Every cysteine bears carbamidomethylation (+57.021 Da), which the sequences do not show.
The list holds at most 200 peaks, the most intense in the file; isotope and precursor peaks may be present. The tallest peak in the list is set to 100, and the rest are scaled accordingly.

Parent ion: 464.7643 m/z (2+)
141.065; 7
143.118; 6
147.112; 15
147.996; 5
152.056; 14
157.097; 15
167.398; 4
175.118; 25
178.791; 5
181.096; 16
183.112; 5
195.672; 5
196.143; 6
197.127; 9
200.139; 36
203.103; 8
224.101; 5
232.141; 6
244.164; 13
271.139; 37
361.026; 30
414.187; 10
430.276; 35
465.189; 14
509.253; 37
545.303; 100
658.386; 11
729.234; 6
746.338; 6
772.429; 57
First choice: GVNIDVVGR, confident, 99%
Modified residues: none | Theoretical neutral mass: 927.5138 Da | Error: +0.3 ppm | Protein match: Uterine Lumin Expressed/locailized (ule-5, Q9XWT3) | Position in protein: 140-148 | Taxon: Caenorhabditis elegans | Order taken from the database: G1-V2
Ion assignments: 157.097 b2, 175.118 y1, 232.141 y2, 271.139 b3, 430.276 y4, 545.303 y5, 658.386 y6, 772.429 y7

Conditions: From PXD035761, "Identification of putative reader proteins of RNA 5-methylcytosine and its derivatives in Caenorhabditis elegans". The sample is from Caenorhabditis elegans. The sample: material: whole worm lysate, RNA bait pulldown; time: gravid adult; medium: NGM plates with E. coli HB101. The digesting enzyme was trypsin. Source instrument: Q Exactive. Multiply charged fragments may be listed at their singly charged m/z, since the data were charge-deconvoluted.